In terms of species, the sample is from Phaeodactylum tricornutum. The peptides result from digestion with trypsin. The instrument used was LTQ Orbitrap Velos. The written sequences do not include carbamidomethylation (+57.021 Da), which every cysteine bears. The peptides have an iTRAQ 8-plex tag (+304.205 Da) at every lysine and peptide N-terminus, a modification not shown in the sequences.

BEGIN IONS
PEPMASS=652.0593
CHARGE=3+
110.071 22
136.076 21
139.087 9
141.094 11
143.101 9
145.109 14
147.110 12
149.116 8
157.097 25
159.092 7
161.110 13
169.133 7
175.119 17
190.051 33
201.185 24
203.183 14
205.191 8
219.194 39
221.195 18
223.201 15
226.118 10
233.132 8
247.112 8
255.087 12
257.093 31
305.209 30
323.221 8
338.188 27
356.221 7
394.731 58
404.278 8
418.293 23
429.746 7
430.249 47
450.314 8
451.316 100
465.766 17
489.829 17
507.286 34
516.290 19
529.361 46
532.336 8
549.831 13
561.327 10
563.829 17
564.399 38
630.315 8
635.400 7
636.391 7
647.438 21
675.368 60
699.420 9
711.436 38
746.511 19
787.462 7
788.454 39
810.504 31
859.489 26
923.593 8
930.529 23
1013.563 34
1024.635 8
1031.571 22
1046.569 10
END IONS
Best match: ANANLAATLVM[+15.9949]IK
Confidence in the match: high
Modifications: oxidation on M11 | Elemental formula: C72[13C]14H152N22[15N]2O24S | Theoretical neutral mass: 1953.1542 Da | Bonds covered: 10 of 12 | From protein: Uncharacterized protein (PTTT1_LOCUS41285, A0A8J9TJJ3) | Protein positions: 60-72 | Observed mass: 1953.156 Da
Marked peaks: y1 451.316 | y2 564.399 | y3 711.436 | y3++ 356.221 | y4 810.504 | y5 923.593 | y6 1024.635 | b3 561.327 | b4 675.368 | b5 788.454 | b6 859.489 | b7 930.529 | b8 1031.571 | y3-CH4SO 647.438 | b8-H2O 1013.563 | intact tag 305.209